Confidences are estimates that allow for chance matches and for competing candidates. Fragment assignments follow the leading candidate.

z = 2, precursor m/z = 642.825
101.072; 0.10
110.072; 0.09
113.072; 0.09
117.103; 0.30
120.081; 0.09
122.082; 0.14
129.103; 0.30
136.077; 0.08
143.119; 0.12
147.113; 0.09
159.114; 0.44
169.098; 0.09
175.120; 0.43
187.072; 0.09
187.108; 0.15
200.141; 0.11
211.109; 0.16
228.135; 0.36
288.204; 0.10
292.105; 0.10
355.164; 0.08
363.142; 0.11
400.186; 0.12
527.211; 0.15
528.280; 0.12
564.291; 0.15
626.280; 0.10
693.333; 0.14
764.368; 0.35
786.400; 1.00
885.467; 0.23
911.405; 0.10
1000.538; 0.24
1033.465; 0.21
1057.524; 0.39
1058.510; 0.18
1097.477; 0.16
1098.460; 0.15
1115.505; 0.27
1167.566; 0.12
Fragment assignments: 147.113: y1 +K, 786.400: y7, 885.467: y8 +V, 1057.524: y10 +GD, 228.135: b2 +VQ, 400.186: b4 +GD, 129.103: y1-H2O, 1167.566: y11-H2O, 211.109: b2-NH3, 200.141: a2, 527.211: int PENAD, 101.072: immonium Q
Sequences that fit:
#1 VQGDVPENADLK, fairly confident
Elemental formula: C54H89N15O21
Explained intensity: 40%
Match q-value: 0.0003
Organism: Enterobacter cloacae
Measured neutral mass: 1283.635 Da

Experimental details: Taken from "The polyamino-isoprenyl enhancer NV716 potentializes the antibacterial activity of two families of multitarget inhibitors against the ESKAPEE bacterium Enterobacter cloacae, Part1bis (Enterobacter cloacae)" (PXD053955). organism=Enterobacter cloacae. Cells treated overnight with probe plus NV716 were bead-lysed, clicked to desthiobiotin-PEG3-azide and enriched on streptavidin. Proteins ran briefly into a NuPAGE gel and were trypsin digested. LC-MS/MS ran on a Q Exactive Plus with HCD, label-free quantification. Sample conditions: strain: ATCC 23355; material: cell lysate; extract: streptavidin enrichment of click-labelled proteins. Digestion protease: trypsin. Mass spectrometer used: Q Exactive Plus. The peak lists were processed by MaxQuant, which moves fragments of known charge to their 1+ m/z.